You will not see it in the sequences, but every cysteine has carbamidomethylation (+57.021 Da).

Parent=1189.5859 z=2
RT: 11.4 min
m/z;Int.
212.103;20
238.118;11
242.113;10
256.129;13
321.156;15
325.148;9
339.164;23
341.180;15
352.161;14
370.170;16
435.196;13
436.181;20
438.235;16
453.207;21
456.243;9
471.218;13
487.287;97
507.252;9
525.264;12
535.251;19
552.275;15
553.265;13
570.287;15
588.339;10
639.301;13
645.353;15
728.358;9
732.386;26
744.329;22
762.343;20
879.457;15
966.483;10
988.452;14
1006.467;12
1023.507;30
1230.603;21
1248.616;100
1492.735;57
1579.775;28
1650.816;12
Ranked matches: {"NPGTTVSAASPFPQGSFSGTPGSVK": 0.99}
Modifications: none
Formula: C104H160N28O36
Calculated mass: 2377.1550 Da
Precursor error: +0.9 ppm
Matched intensity: 77%
Backbone bonds with an ion: 15 of 24
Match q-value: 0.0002
Interpreted peaks: 487.29 = y5 | 588.34 = y6 +T | 645.35 = y7 +G | 732.39 = y8 +S | 879.46 = y9 +F | 966.48 = y10 +S | 1023.51 = y11 +G | 1248.62 = y13 +PQ | 1492.74 = y15 +PF | 1579.78 = y16 +S | 1650.82 = y17 +A | 212.10 = b2 +NP | 370.17 = b4 +GT | 471.22 = b5 +T | 570.29 = b6 +V | 728.36 = b8 +SA | 1006.47 = y11-NH3 | 1230.60 = y13-H2O | 352.16 = b4-H2O | 453.21 = b5-H2O | 552.28 = b6-H2O | 553.27 = b6-NH3 | 639.30 = b7-H2O | 238.12 = internal PGT-H2O | 242.11 = internal PGS | 256.13 = internal PGT | 341.18 = internal PGSV | 456.24 = internal PGTTV

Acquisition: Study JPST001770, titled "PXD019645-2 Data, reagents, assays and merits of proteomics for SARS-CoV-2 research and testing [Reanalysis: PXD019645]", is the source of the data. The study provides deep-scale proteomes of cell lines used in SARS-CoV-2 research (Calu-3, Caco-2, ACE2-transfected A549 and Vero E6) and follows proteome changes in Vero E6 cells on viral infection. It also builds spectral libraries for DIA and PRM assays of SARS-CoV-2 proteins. Cleaved with trypsin. Mass spectrometer used: Orbitrap Fusion Lumos.